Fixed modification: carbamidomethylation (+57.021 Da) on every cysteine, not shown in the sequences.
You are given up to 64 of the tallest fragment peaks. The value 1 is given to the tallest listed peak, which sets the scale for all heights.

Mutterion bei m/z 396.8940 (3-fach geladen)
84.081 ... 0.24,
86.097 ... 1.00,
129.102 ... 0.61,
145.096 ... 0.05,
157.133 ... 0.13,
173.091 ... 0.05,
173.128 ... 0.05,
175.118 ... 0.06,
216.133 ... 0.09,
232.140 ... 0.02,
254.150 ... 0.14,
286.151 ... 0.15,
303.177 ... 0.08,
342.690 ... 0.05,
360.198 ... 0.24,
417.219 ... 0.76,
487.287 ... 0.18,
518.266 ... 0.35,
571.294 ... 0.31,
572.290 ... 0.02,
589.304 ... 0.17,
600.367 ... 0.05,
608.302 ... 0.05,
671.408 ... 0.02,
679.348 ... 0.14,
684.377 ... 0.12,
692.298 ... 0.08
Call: SKATVLATGGAGR - confident
PTMs: none
Elemental formula: C49H89N17O17
Precursor mass error: -1.7 ppm
Intensity explained: 77%
Backbone bonds with an ion: 9 of 12
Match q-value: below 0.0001
From protein: Succinate dehydrogenase flavoprotein subunit (sdhA, Q88FA7)
Protein's organism: Pseudomonas putida
Neutral mass: 1187.660 Da
Assigned peaks:
ion	m/z
imm K-NH3	84.081
imm L/I	86.097
AT-CO internal	145.096
AT internal	173.091
y1	175.118
b2	216.133
y2	232.140
y3-NH3	286.151
y3	303.177
y8-H2O++	342.690
y4	360.198
y5	417.219
b5	487.287
y6	518.266
y7-H2O	571.294
y7	589.304
b6	600.367
b7	671.408
y8-H2O	684.377

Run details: Organism of origin: Pseudomonas putida KT2440. Sample details: strain: PaW85 (KT2440 isogenic); material: whole cells; genotype: rluA deletion; medium: M9 glucose + casamino acids; time: mid-log phase. Enzyme: trypsin. Instrument: LTQ Orbitrap XL.